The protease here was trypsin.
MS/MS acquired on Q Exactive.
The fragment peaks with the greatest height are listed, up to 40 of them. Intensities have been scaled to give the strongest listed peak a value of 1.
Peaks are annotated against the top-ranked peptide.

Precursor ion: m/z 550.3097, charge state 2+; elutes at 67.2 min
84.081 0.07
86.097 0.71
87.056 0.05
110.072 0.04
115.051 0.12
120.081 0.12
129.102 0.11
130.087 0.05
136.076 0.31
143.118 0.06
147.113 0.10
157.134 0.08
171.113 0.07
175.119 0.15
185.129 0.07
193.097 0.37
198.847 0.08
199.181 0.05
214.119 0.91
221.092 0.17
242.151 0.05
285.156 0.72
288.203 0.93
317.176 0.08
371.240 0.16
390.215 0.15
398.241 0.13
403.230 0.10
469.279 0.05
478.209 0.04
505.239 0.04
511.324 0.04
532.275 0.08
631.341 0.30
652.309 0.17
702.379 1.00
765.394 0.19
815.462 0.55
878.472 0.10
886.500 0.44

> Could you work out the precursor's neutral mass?
Neutral mass: 1098.605 Da; formula: (m/z − 1.00728) × 2.

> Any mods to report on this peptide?
Yes, it bears carbamylation on the N-terminus.

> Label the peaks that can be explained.
175.119 [y1 +R], 288.203 [y2 +I], 403.230 [y3 +D], 532.275 [y4 +E], 631.341 [y5 +V], 702.379 [y6 +A], 815.462 [y7 +I], 886.500 [y8 +A], 115.051 [b1 +[+43.0058]-A], 214.119 [b2 +V], 285.156 [b3 +A], 398.241 [b4 +I], 469.279 [b5 +A], 87.056 [a1], 143.118 [int. VA-CO], 157.134 [int. AI-CO], 171.113 [int. VA], 185.129 [int. AI], 86.097 [immonium L/I]

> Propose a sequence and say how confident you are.
* [+43.0058]-AVAIAVEDIR (confidence 0.90)

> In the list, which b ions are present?
b1, b2, b3, b4 and b5.

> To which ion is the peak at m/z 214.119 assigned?
m/z 214.119 is due to b2, that is, the first 2 residues (AV), charge 1+.

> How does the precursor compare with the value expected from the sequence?
Referenced to the computed m/z of 550.3089, the error is +1.4 ppm.

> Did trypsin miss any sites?
Missed cleavages: none.